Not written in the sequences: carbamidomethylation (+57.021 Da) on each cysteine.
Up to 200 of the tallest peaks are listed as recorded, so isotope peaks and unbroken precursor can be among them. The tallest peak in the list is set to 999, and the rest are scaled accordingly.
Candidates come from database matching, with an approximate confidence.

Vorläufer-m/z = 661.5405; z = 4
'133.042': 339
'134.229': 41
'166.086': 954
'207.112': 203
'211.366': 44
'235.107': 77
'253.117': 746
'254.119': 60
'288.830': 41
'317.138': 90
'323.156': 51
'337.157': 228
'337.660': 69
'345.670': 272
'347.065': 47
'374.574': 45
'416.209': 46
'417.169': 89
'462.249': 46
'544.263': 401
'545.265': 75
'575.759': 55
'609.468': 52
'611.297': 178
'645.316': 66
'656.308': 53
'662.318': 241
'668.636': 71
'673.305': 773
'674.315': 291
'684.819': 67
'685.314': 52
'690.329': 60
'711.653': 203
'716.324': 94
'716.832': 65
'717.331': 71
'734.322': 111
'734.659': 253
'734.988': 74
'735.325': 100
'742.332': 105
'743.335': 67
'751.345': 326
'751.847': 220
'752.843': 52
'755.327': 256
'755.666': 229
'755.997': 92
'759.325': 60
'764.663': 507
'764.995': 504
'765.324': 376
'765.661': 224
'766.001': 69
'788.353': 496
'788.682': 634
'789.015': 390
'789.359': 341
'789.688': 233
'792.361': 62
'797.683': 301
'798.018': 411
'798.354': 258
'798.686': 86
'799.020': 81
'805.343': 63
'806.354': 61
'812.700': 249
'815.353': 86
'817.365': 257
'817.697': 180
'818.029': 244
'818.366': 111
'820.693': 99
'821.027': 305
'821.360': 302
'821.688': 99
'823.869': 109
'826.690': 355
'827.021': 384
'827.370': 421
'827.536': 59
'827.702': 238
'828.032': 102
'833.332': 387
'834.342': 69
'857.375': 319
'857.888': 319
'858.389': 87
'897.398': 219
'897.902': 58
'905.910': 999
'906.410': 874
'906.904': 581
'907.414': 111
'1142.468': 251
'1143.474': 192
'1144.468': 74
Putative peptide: CRVQECPPDGRSFREEQCVSF (high, 99%)
Modified residues: only the fixed ones | Molecular formula: C108H167N35O37S3 | Mass error: -3.6 ppm | Share of listed intensity explained: 56% | Bonds covered: 11 of 20 | From protein: ADAMTS-like protein 2 (Adamtsl2, Q7TSK7) | Protein positions: 100-120 | Taxon: Mus musculus | Measured neutral mass: 2642.133 Da | Residues whose order the peaks leave open: C1-R2, P8-D9, G10-E16, Q17-C18
What each peak is: 133.04 a_1, 166.09 y_1, 235.11 y_2-H2O, 253.12 y_2, 254.12 y_2 isotope, 317.14 b_2, 337.16 b_5²⁺, 337.66 b_5²⁺ isotope, 416.21 b_3, 417.17 b_6²⁺, 544.26 b_4, 545.27 b_4 isotope, 668.64 b_16³⁺, 673.31 b_5, 742.33 y_12-H2O²⁺, 751.35 y_12²⁺, 751.85 y_12²⁺ isotope, 764.66 b_18³⁺, 765.00 b_18³⁺ isotope, 765.32 b_18³⁺ 2nd isotope, 765.66 b_18³⁺ 3rd isotope, 797.68 b_19³⁺, 798.02 b_19³⁺ isotope, 798.35 b_19³⁺ 2nd isotope, 798.69 b_19³⁺ 3rd isotope, 805.34 a_6, 826.69 b_20³⁺, 827.02 b_20³⁺ isotope, 833.33 b_6, 834.34 b_6 isotope, 857.38 y_14²⁺, 897.40 y_15-NH3²⁺, 897.90 y_15-NH3²⁺ isotope, 905.91 y_15²⁺, 906.41 y_15²⁺ isotope, 906.90 y_15²⁺ 2nd isotope, 1142.47 b_9, 1143.47 b_9 isotope, 1144.47 b_9 2nd isotope

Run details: This one is from Mus musculus. Peptides were produced with chymotrypsin as the protease. The fragmentation method was HCD, and the measurements were made on Q Exactive.